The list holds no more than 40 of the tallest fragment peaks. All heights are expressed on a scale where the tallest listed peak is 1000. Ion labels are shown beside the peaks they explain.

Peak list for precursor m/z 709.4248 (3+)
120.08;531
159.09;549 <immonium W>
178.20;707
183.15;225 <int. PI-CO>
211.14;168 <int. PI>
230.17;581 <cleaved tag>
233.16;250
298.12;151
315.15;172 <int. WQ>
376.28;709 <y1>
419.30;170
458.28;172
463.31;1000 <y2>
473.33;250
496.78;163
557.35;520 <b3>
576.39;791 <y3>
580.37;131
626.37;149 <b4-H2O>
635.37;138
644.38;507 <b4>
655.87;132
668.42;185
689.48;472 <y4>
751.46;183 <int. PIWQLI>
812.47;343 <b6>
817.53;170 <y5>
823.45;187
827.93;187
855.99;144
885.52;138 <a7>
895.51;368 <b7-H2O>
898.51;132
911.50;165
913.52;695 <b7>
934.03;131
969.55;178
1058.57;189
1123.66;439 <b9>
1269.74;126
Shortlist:
* [TMT6plex]-LVDSPATPIWQLISK[TMT6plex] (98%)
Modified residues: a TMT 6/10/11-plex tag on the N-terminus and a TMT 6/10/11-plex tag on K15 | Molecular formula: C94[13C]8H166N20[15N]2O26 | Calculated mass: 2125.2553 Da | Error: -1.3 ppm | Matched intensity: 65% | Bonds covered: 10 of 14 | Stretches of unproven order: L1-D3, P5-A6, P8-I9
Likely also present: [TMT6plex]-DLPITEAVFSALVTGHAR [z=3] - 458.28 is b2 | 668.42 is b4 | 898.51 is b6 | 911.50 is y9 | 969.55 is b7 | 1058.57 is y10

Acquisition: Organism of origin: Mus musculus. The sample was digested using trypsin. Mass spectrometer Orbitrap Fusion Lumos, fragmentation HCD.